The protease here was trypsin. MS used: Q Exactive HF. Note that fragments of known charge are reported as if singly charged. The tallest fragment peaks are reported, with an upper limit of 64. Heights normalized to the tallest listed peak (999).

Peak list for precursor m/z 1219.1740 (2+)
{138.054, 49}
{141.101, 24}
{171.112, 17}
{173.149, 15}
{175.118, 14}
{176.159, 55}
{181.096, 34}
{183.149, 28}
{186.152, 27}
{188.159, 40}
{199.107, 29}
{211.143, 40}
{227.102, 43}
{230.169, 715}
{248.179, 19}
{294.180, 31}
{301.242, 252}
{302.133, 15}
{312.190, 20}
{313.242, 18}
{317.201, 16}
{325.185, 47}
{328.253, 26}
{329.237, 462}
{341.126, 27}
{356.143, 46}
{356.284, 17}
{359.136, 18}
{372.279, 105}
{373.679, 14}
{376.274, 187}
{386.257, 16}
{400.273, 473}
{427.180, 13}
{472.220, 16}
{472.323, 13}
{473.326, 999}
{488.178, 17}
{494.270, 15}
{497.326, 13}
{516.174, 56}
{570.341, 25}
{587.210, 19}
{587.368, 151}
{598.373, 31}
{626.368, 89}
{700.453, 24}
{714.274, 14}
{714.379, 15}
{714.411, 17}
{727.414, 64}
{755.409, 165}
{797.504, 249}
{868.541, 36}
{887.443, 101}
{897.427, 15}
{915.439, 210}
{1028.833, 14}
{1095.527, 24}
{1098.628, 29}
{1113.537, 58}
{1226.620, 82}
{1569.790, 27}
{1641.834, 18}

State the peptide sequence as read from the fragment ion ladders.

In neutral form, the 2+ precursor at m/z 1219.1740 has a mass of 2436.333 Da.

y ions, from the C-terminus, starting at water plus a proton (19.018):
y1 376.274: +357.256 = K(+229.16)
y2 473.326: +97.052 = P
y3 587.368: +114.042 = N
y4 700.453: +113.085 = L/I
y5 797.504: +97.051 = P
y6 868.541: +71.037 = A
y8 1098.628: +230.087 = a gap that may be E + T (this step gives no order)
Final y -> MH+: 1338.71 = a gap, left open

b series, read from the N-terminus, beginning at a proton (1.007):
b1 329.237: +328.230 = V with the terminal +229.16
b2 400.273: +71.036 = A
b3 497.326: +97.053 = P
b4 626.368: +129.042 = E
b5 755.409: +129.041 = E
b6 915.439: +160.030 = C(+57.02)
b8 1113.537: +198.098 = a gap that may be P + T (this step gives no order)
b9 1226.620: +113.083 = L/I
b ion 1569.790: +343.170 = a gap, left open

Given the precursor mass, the b ion at 1226.620 and the y ion at 1098.628 break bonds that are 113.10 apart: L/I

So far the sequence reads (tmt)-VAPEEC(cam)<198.098>LL<230.087>APLNPK(tmt), with masses in place of the unread parts. L = Leu or Ile.

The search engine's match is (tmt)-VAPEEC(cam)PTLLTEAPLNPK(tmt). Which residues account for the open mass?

Gap 198.098 -> PT (198.100)
Gap 230.087 -> TE (230.090)
Whole peptide: calculated 2436.334 Da, measured 2436.333.

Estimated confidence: very high, 99%
Peak assignments: internal PT-CO at 171.112; internal PT-H2O at 181.096; internal PL-CO at 183.149; internal PT at 199.107; internal PL at 211.143; internal PE at 227.102; cleaved tag at 230.169; internal PTL-H2O at 294.180; a1 at 301.242; internal TEA at 302.133; internal PTL at 312.190; internal PLN at 325.185; b1 at 329.237; internal C(cam)PT-H2O at 341.126; internal PEE at 356.143; internal C(cam)PT at 359.136; a2 at 372.279; y1 at 376.274; b2 at 400.273; internal APEE at 427.180; internal C(cam)PTL at 472.220; y2 at 473.326; internal EC(cam)PT at 488.178; b3 at 497.326; internal PEEC(cam) at 516.174; y3-NH3 at 570.341; y3 at 587.368; a4 at 598.373; b4 at 626.368; y4 at 700.453; internal PEEC(cam)PT at 714.274; a5 at 727.414; b5 at 755.409; y5 at 797.504; y6 at 868.541; a6 at 887.443; b6-H2O at 897.427; b6 at 915.439; b8-H2O at 1095.527; y8 at 1098.628; b8 at 1113.537; b9 at 1226.620; b12 at 1569.790